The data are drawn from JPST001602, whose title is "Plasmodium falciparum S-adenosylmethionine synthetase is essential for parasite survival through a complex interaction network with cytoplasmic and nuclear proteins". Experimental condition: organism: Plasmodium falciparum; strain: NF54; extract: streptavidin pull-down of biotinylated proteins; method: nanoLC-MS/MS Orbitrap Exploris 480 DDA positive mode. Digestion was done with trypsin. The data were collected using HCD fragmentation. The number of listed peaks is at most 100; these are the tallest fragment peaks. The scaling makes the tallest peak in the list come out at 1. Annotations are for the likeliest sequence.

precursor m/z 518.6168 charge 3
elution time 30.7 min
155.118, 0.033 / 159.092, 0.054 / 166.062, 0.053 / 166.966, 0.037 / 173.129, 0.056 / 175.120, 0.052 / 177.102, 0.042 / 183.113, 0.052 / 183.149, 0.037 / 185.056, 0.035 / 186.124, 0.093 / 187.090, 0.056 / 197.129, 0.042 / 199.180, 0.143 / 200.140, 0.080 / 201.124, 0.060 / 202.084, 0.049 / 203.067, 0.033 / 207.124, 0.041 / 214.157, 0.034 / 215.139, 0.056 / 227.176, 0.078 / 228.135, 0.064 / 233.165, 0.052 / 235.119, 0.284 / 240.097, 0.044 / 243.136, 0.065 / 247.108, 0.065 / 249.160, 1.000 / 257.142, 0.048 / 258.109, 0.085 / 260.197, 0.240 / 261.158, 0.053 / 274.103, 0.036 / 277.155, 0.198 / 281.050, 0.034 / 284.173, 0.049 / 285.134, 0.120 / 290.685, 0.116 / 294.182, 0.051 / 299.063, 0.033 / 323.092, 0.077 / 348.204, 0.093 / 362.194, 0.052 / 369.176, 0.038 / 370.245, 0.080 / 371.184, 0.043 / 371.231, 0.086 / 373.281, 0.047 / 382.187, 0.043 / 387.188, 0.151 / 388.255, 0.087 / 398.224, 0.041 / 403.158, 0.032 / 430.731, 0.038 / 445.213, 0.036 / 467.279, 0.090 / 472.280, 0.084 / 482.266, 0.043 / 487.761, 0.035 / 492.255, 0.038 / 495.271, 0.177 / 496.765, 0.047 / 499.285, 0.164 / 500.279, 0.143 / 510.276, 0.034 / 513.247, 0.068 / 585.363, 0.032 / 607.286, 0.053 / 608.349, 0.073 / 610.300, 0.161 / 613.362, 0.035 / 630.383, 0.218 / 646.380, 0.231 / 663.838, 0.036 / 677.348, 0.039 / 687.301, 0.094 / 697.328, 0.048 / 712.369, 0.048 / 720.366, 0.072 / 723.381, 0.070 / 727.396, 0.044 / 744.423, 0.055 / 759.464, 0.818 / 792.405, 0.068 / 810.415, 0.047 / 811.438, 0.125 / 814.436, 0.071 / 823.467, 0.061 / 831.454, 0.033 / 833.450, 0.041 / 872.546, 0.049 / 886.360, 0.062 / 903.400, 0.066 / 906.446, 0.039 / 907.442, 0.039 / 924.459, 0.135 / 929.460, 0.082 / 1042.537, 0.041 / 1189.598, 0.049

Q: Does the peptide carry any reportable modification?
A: Nope.

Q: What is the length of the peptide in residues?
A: A total of 13 residues.

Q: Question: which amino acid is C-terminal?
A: Lysine, K.

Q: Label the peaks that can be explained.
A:
mz,ion
260.197,y2 +IK
388.255,y3 +Q
630.383,y5 +LE
744.423,y6 +N
831.454,y7 +S
348.204,b3 +LPH
495.271,b4 +F
608.349,b5 +I
723.381,b6 +D
362.194,b6 2+
810.415,b7 +S
924.459,b8 +N
370.245,y3-H2O
371.231,y3-NH3
499.285,y4-H2O
613.362,y5-NH3
727.396,y6-NH3
814.436,y7-NH3
929.460,y8-NH3
1042.537,y9-NH3
1189.598,y10-NH3
663.838,y11-NH3 2+
712.369,y12-NH3 2+
792.405,b7-H2O
906.446,b8-H2O
183.149,a2
467.279,a4
382.187,int. PHF
513.247,int. HFID
610.300,int. PHFID
697.328,int. PHFIDS
907.442,b8-H2O isotope

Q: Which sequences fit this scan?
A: LPHFIDSNLEQIK, almost certain, 99%

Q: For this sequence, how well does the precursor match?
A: The computed m/z is 518.6156; the error is therefore +2.3 ppm.

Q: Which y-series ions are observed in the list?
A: y2, y3, y5, y6 and y7.